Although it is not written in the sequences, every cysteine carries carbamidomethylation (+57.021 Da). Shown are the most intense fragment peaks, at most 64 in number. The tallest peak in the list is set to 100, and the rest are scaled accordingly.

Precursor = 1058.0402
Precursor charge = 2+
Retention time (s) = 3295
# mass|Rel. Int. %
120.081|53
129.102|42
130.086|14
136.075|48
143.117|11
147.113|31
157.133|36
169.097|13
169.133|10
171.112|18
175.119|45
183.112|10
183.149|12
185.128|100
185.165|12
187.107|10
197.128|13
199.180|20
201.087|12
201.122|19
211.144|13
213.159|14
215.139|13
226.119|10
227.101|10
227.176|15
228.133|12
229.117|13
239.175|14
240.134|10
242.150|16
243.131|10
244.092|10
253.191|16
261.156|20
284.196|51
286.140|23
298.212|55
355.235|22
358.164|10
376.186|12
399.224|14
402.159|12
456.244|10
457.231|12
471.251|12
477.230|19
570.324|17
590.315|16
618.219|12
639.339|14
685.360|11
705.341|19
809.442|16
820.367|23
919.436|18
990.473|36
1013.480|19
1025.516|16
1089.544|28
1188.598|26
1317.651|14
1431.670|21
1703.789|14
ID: ALVASGADLEVVAVN(deam)DLTDNK
Assignment confidence: 0.99
Modified residues: deamidation on N15 | Molecular formula: C90H151N23O35 | Monoisotopic mass: 2114.0743 Da | Error: -4.0 ppm | Explained intensity: 44% | Bonds covered: 15 of 20 | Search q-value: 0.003 | Measured neutral mass: 2114.066 Da
Fragment annotation:
ion	m/z
y1-H2O	129.102
y1-NH3	130.086
y1	147.113
a2	157.133
b2	185.128
int(GAD)	244.092
y2	261.156
b3	284.196
int(AVN(deam))	286.140
b4	355.235
y3	376.186
int(EVVA)	399.224
int(DLEV)	457.231
y4	477.230
b7	570.324
y5	590.315
y6	705.341
y7	820.367
y8	919.436
y9	990.473
y10	1089.544
y12	1317.651

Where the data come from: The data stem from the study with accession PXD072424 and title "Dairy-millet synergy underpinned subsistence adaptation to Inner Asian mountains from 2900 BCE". The sample: organism: Homo sapiens; material: dental calculus; extract: EDTA demineralization, FASP tryptic digest. The sample was digested using trypsin. Instrument | Q Exactive HF.